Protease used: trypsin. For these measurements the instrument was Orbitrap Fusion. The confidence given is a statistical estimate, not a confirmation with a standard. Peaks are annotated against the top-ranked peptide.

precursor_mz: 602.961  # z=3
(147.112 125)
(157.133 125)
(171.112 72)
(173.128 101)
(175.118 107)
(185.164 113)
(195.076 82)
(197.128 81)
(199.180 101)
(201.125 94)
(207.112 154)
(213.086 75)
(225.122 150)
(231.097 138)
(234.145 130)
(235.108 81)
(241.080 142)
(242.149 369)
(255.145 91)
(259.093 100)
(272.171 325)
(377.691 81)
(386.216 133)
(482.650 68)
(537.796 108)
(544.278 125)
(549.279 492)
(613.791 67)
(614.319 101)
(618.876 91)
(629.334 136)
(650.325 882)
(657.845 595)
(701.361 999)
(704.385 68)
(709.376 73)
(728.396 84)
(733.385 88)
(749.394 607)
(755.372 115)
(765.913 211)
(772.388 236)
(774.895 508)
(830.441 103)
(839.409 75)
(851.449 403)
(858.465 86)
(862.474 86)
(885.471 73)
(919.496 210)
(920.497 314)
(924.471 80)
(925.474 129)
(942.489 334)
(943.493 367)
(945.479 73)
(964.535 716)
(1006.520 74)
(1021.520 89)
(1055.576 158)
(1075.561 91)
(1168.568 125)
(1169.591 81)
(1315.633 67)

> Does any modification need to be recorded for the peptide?
No, there is none to report.

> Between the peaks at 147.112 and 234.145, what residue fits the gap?
That is a gap of 87.033, so it matches serine (S) (residue mass 87.032).

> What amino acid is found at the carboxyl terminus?
It is lysine (K).

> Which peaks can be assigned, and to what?
147.112 (y1) | 231.097 (a2) | 234.145 (y2) | 241.080 (b2-H2O) | 259.093 (b2) | 544.278 (y4) | 629.334 (y10++) | 657.845 (y11++) | 701.361 (y12++) | 728.396 (y6) | 774.895 (y13++) | 839.409 (y14++)

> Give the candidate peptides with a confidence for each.
1) EEFSGERPFAIYFSK [0.99]

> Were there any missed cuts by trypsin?
There are none.

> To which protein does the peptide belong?
Fumarylacetoacetate hydrolase family protein (WMQ36_25870, A0ABV1DDD7, Enterocloster hominis), residues 105 to 119.

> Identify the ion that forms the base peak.
The ion observed at m/z 701.361 is y12++. It represents the last 12 residues (SGERPFAIYFSK), charge 2+.

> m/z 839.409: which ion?
The identity of the m/z 839.409 peak is y14++: the last 14 residues (EFSGERPFAIYFSK), charge 2+.